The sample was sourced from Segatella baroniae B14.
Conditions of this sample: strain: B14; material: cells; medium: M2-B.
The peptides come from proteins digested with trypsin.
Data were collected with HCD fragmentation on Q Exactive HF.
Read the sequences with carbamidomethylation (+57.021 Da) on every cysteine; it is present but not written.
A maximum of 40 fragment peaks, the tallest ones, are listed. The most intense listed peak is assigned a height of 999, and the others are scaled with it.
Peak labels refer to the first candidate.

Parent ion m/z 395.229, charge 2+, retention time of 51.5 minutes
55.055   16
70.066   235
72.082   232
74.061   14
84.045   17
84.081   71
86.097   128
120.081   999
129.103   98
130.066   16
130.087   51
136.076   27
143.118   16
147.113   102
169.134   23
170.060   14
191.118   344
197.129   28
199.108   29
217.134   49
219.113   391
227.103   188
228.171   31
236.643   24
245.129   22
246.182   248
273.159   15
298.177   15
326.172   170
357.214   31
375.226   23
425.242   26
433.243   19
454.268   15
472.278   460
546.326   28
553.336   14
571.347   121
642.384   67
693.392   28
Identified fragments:
147.113,y1 +K
246.182,y2 +V
375.226,y3 +E
472.278,y4 +P
236.643,y4++
571.347,y5 +V
642.384,y6 +A
219.113,b2 +FA
129.103,y1-H2O
130.087,y1-NH3
228.171,y2-H2O
357.214,y3-H2O
454.268,y4-H2O
553.336,y5-H2O
191.118,a2
169.134,VP-CO internal
197.129,VP internal
199.108,PE-CO internal
227.103,PE internal
326.172,VPE internal
425.242,VPEV internal
70.066,Imm-P
72.082,Imm-V
84.045,Imm-E-H2O
84.081,Imm-K-NH3
120.081,Imm-F
Interpretation: FAVPEVK
Match probability: 99%
Bonds covered: 6 of 6
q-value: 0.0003
Neutral mass: 788.443 Da
Order taken from the database: none